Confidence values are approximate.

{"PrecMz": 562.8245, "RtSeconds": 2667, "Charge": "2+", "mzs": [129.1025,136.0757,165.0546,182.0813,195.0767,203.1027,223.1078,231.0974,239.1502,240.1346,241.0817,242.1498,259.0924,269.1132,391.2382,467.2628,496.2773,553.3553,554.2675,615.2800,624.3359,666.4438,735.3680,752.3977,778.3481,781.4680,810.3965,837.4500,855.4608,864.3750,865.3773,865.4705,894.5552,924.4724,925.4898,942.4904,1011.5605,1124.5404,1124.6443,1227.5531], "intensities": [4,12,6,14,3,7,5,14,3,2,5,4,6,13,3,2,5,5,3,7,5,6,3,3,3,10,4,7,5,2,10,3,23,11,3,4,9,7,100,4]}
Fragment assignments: a2 (203.1027) | b2 (231.0974) | y6²⁺ (391.2382) | y4 (553.3553) | y5 (666.4438) | y6 (781.4680) | b7 (837.4500) | y7 (894.5552) | precursor (1124.6443)
Call: TELDLHKRL (99%)
Calculated mass: 1123.6350 Da; Precursor error: -0.5 ppm; Explained intensity: 50%; Backbone bonds with an ion: 5 of 8; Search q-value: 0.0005; Source protein: RNA-binding protein 27 (RBM27, Q9P2N5); Residues: 905-913; Neutral mass: 1123.634 Da; Order not fixed by the main ion series: T1-E2, H6-K7, R8-L9
Another precursor seems to contribute: EELQQKVSY [z=2] - y1 (182.0813) | b2 (259.0924) | y2 (269.1132) | y4 (496.2773) | y5 (624.3359) | y6 (752.3977) | b7 (855.4608) | b8 (942.4904)

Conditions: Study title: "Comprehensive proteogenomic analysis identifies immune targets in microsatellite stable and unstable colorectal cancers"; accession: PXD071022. This one is from Homo sapiens. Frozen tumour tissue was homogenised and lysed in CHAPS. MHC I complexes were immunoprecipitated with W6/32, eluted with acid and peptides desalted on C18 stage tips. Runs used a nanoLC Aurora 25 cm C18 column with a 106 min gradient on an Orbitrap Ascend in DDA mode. The sample: material: primary tumor tissue (colon); clinical group: colorectal signet ring cell carcinoma; extract: HLA class I peptides (W6/32 immunoprecipitation). No protease step here; the peptides were measured undigested. Recorded on Orbitrap Ascend.